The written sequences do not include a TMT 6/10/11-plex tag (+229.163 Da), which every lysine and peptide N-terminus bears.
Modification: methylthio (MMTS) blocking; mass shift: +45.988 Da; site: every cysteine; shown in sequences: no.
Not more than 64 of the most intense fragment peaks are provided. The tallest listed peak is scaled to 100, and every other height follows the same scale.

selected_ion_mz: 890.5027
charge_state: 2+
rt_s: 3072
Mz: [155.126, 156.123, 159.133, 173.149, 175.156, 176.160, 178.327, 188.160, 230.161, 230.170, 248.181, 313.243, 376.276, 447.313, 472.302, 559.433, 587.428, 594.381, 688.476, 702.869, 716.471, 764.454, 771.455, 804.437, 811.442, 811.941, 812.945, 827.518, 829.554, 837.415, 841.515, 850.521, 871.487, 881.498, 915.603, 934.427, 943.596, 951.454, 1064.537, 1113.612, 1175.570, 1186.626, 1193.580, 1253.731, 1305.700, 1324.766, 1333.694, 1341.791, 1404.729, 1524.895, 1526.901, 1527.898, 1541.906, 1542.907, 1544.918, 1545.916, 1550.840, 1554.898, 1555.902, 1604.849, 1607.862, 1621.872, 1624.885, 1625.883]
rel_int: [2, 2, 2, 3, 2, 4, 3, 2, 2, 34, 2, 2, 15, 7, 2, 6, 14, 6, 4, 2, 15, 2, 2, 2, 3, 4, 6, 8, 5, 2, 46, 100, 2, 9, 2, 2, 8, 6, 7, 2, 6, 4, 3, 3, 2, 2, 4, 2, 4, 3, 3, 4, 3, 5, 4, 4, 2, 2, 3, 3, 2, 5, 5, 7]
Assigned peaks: 376.276 [y1], 447.313 [y2], 594.381 [y3], 837.415 [y4], 951.454 [y5], 1064.537 [y6], 1193.580 [y7], 587.428 [b1], 716.471 [b2], 829.554 [b3], 943.596 [b4], 472.302 [b4++], 1186.626 [b5], 1333.694 [b6], 1404.729 [b7], 702.869 [b7++], 934.427 [y5-NH3], 1175.570 [y7-H2O], 559.433 [a1], 688.476 [a2], 915.603 [a4], 1305.700 [a6], 841.515 [p-H3PO4++], 881.498 [p-H2O++], 230.170 [tag ion]
Leading candidate: KELNY(ph)FAK (prob. 99%)
Calculated mass: 1778.9941 Da
Error: -1.8 ppm
Bonds covered: 7 of 7
Protein: Phosphoglycerate kinase 1 (Pgk1, P09411)
Residues: 192-199
Species: Mus musculus
Neutral mass: 1778.991 Da
Stretches of unproven order: none

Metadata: Sample species: Mus musculus. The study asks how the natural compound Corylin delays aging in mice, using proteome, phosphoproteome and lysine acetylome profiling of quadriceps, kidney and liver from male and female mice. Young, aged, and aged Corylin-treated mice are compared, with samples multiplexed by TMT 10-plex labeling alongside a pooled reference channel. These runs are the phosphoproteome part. Recorded for this sample: strain: C57BL/6J; material: quadriceps muscle; extract: TiO2 phosphopeptide enrichment (acetyl-lysine flow-through); sex: male; mixed groups: young, aged, aged + Corylin, pooled reference. Proteins were subjected to digestion with trypsin. Instrument for these spectra: Orbitrap Fusion Lumos.